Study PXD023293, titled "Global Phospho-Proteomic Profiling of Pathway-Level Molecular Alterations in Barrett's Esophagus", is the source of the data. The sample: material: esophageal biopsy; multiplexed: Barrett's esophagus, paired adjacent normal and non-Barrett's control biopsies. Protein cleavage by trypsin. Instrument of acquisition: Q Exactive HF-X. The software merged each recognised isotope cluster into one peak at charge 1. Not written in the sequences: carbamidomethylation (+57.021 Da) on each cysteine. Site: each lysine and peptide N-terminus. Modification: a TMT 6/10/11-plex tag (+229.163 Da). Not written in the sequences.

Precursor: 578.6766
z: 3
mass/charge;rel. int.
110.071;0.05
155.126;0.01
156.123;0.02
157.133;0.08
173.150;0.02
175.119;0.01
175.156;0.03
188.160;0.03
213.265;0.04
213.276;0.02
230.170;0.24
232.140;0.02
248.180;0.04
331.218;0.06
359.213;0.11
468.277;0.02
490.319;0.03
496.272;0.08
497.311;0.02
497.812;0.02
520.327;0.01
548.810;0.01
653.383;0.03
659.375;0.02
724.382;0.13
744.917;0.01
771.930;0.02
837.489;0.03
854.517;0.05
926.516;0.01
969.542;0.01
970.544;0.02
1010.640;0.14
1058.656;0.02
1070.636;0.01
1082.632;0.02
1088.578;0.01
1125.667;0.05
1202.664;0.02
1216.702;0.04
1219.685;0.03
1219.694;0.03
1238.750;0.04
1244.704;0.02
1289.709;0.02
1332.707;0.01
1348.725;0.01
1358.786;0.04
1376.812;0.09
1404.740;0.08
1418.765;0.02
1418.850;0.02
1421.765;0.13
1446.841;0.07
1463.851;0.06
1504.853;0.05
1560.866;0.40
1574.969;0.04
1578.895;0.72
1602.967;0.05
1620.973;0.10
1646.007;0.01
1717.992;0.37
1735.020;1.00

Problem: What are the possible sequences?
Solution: EHIDKYKN
Chance of being right: 99%

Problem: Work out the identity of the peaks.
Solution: y2 at 490.319, y3 at 653.383, y4 at 1010.640, y5 at 1125.667, y6 at 1238.750, b1 at 359.213, b2 at 496.272, b4 at 724.382, b6 at 1244.704, y4-NH3++ at 497.311, y7-NH3 at 1358.786, a1 at 331.218, a2 at 468.277, a6 at 1216.702, H immonium at 110.071, intact tag at 230.170